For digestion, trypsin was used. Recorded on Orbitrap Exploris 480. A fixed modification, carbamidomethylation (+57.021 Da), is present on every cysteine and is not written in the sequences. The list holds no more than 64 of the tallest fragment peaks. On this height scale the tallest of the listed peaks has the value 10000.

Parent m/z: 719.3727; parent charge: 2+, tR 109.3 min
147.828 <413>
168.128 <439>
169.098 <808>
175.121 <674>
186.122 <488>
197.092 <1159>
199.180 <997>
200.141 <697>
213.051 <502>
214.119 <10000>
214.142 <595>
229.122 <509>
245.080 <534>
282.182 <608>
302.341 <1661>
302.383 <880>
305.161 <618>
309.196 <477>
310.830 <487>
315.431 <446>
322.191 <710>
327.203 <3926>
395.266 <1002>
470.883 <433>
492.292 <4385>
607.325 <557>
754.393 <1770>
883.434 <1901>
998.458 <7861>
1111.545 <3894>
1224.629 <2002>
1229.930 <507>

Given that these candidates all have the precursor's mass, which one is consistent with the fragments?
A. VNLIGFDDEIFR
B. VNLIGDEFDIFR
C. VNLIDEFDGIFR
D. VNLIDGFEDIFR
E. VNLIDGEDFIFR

C, peptide VNLIDEFDGIFR. Compare the matched b and y ions: 7 for A, 7 for B, 11 for C, 8 for D and 8 for E.

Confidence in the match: 0.99
What each peak is: 175.121: y1, 186.122: a2, 197.092: b2-NH3, 214.119: b2, 305.161: y2-NH3, 309.196: b3-H2O, 322.191: y2, 327.203: b3, 492.292: y4, 607.325: y5, 754.393: y6, 883.434: y7, 998.458: y8, 1111.545: y9, 1224.629: y10